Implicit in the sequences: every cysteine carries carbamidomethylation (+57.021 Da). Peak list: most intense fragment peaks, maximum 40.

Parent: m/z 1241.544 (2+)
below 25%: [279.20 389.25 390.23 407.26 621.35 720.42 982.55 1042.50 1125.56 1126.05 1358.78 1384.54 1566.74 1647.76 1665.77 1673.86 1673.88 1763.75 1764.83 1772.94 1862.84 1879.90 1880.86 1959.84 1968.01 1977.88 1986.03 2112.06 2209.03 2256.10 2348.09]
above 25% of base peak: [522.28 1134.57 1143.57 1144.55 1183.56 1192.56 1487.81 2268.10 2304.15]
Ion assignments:
* 279.20 = y2 +QK(+4)
* 407.26 = y3 +Q
* 522.28 = y4 +D
* 621.35 = y5 +V
* 720.42 = y6 +V
* 982.55 = y8 +YV
* 1358.78 = y11 +R(+6)VD
* 1487.81 = y12 +E
* 1673.88 = y14 +AD
* 1772.94 = y15 +V
* 1042.50 = y18(2+) +GS(ph)S
* 389.25 = y3-18
* 390.23 = y3-17
* 1986.03 = y18-98
* 1763.75 = b17-98
* 1862.84 = b18-98
* 1192.56 = precursor-98(2+)
Best match: S(ph)SGSGS(ph)SVADER(+6)VDYVVVDQQK(+4) (confidence 30%); S(ph)SGSGSS(ph)VADER(+6)VDYVVVDQQK(+4) (confidence 25%); SS(ph)GSGS(ph)SVADER(+6)VDYVVVDQQK(+4) (confidence 10%); SSGS(ph)GS(ph)SVADER(+6)VDYVVVDQQK(+4) (confidence 10%); something else (confidence 25%)
Measured neutral mass: 2481.073 Da

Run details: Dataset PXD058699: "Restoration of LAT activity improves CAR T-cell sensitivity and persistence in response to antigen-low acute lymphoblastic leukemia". The specimen is from Homo sapiens. The study asks why CD22BBz CAR T-cells respond poorly to antigen-low leukemia, using SILAC phosphoproteomics. CD22BBz CAR Jurkat cells were co-incubated for 15 minutes with NALM6 cells expressing wild-type or low CD22. Heavy and light CAR-Jurkat cells were mixed per replicate, with label-flip in two of four replicates. The protein sample was treated with trypsin for digestion. Instrument used: Q Exactive HF-X. Peaks come from MaxQuant's processed lists, in which most multiply charged fragments are given as 1+.